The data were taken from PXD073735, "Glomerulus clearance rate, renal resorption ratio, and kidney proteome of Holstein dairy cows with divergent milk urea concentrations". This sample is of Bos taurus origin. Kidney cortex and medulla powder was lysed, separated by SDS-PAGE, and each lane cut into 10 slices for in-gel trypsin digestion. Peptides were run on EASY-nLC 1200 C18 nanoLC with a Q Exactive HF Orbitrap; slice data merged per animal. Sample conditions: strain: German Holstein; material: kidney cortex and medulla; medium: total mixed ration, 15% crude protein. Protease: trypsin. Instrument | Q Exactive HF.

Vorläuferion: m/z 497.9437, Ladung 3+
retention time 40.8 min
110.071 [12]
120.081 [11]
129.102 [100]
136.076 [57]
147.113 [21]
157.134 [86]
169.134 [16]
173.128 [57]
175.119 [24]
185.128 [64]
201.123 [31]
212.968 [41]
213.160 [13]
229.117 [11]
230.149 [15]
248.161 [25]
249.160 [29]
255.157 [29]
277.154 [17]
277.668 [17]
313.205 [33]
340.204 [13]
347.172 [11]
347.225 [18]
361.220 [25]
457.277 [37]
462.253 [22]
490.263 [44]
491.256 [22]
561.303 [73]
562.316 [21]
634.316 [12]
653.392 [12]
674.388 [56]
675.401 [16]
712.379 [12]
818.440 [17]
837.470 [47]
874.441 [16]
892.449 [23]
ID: ALVSTKW(diox)LAESVR
Assignment confidence: 90%
PTMs: dioxidation on W7
Molecular formula: C66H110N18O21
Calculated monoisotopic mass: 1490.8093 Da
Share of listed intensity explained: 36%
Taxon: Bos taurus
Order not shown by the fragments: A1-L2, V3-K6, S11-V12
Peak annotations:
157.134: a_2
175.119: y_1
185.128: b_2
361.220: y_3
490.263: y_4
561.303: y_5
674.388: y_6
818.440: b_7
874.441: y_7-H2O
892.449: y_7